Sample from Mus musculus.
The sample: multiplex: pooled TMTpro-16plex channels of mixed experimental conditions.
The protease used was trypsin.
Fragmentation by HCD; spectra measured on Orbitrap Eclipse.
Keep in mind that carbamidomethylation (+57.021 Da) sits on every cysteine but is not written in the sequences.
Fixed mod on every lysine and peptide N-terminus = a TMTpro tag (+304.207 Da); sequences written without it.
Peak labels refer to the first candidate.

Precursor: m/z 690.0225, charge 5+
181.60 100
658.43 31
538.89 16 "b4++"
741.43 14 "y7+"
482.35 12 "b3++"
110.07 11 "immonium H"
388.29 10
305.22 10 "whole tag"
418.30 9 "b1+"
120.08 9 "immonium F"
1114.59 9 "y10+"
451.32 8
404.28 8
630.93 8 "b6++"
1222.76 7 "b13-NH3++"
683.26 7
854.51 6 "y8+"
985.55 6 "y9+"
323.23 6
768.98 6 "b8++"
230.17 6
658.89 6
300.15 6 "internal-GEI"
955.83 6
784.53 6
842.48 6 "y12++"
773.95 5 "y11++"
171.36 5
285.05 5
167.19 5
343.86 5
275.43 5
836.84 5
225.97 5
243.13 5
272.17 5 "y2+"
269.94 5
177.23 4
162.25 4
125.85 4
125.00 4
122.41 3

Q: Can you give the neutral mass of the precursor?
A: 3445.076 Da, calculated as (m/z − 1.00728) × 5.

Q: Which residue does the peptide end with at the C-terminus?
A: R (arginine).

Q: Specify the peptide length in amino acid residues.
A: The peptide is 22 residues long.

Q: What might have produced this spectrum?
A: ILKLPSFELLHKEMLGGEIIPR - very strong

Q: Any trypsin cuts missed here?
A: The peptide has 2, after K3 and K12.

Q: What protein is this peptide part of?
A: DNA damage-binding protein 1 (Ddb1, Q3U1J4), residues 568 to 589.